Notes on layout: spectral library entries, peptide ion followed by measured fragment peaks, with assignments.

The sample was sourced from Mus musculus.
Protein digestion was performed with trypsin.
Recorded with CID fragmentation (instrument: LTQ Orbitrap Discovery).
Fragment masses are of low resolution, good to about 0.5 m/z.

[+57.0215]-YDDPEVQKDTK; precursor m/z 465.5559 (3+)
148.1 8
193.0 13 a_1
212.3 4
230.2 6
248.2 40 y_2
291.1 3
305.2 3
308.1 6 a_2
317.8 3
329.6 5
335.1 3
336.0 13 b_2
337.0 3
338.9 3
359.6 5
372.2 4
387.2 5
393.0 3
399.2 3
405.9 5
407.0 4
419.4 3
422.9 6
427.5 4
430.1 3
431.7 21
434.5 3
438.9 3
471.3 7
472.9 31 y_8++
485.4 3
507.9 6
518.2 3
530.4 34 y_9++
537.3 3
542.9 6
549.4 11
551.7 23
553.0 5
558.8 4
569.6 8
574.4 100 b_9++
579.5 7
583.3 4
587.9 68 y_10++
593.8 7
597.2 3
602.5 3
604.5 4
613.6 4
616.5 4
619.2 6
632.4 4
651.0 3
676.8 5
677.4 5
679.3 5
697.3 15
718.5 7 y_6
747.9 4
812.3 15
813.3 4
927.4 4
987.4 3
Confidence: 85%